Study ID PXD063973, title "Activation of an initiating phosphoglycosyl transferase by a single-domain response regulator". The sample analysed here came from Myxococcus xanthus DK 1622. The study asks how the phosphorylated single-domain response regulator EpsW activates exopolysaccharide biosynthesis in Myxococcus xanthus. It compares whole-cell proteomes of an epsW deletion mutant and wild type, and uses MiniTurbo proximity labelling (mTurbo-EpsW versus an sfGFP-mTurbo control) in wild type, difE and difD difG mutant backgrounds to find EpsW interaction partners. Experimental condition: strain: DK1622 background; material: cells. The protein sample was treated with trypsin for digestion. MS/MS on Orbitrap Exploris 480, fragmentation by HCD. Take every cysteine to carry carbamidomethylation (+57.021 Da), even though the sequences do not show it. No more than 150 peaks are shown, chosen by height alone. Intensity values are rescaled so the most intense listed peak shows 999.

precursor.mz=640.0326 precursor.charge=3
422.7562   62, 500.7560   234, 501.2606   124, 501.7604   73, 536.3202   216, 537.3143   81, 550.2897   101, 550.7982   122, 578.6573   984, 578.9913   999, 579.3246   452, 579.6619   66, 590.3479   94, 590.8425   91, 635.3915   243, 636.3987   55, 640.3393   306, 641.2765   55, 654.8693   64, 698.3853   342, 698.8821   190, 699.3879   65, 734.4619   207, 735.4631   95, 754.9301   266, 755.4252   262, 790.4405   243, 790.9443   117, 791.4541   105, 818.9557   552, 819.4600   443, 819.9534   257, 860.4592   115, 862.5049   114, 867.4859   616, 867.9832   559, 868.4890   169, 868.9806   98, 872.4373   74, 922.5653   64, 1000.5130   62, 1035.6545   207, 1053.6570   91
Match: LAPGALSEVPVQVVFLTR plus a sodium ion in place of a proton (+21.982 Da), site not determined
Reliability: fairly confident
Organism: Myxococcus xanthus; Observed mass: 1917.076 Da
Fragment assignments: 578.9913 [y16+++ M+1], 578.6573 [y16+++], 867.4859 [y16++], 867.9832 [y16++ M+1], 818.9557 [y15++], 579.3246 [y16+++ M+2], 819.4600 [y15++ M+1], 698.3853 [y12++], 754.9301 [y13++], 755.4252 [y13++ M+1], 635.3915 [y5], 790.4405 [y14++], 536.3202 [y4], 734.4619 [y6], 698.8821 [y12++ M+1], 868.4890 [y16++ M+2], 790.9443 [y14++ M+1], 860.4592 [b9], 862.5049 [y7], 735.4631 [y6 M+1], 579.6619 [y16+++ M+3], 699.3879 [y12++ M+2], 654.8693 [y11++], 422.7562 [y7-H2O++], 636.3987 [y5 M+1]